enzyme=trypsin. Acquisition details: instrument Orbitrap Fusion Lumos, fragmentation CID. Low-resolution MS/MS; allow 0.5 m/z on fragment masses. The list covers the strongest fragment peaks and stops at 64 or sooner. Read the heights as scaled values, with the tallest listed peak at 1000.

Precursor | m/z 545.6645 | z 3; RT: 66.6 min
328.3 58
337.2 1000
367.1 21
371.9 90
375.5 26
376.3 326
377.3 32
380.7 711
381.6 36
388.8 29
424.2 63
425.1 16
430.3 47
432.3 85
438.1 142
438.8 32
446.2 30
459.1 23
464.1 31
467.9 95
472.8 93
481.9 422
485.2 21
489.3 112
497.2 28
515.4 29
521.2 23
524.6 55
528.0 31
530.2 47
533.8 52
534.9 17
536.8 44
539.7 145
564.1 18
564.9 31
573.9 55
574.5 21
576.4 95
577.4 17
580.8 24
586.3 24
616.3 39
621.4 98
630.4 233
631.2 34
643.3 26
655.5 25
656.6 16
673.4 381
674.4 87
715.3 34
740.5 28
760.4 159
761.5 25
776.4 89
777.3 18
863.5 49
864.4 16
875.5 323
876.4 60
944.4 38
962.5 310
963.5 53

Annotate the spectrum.
376.3: y(1)
489.3: y(2)
576.4: y(3)
673.4: y(4)
760.4: y(5)
380.7: y(5)^2
515.4: y(8)^2
586.3: y(10)^2
776.4: b(8)
388.8: b(8)^2
875.5: b(9)
438.1: b(9)^2
962.5: b(10)
481.9: b(10)^2
530.2: b(11)^2
573.9: b(12)^2
630.4: b(13)^2
446.2: b(4)-18
944.4: b(10)-18
472.8: b(10)-18^2
621.4: b(13)-18^2
337.2: a(3) or y(4)^2
539.7: precursor-18^3
377.3: y(1) 13C
577.4: y(3) 13C
674.4: y(4) 13C
777.3: b(8) 13C
876.4: b(9) 13C
963.5: b(10) 13C

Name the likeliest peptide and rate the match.
- LNHVAAGLVSPSLK[TMT6plex] (0.99)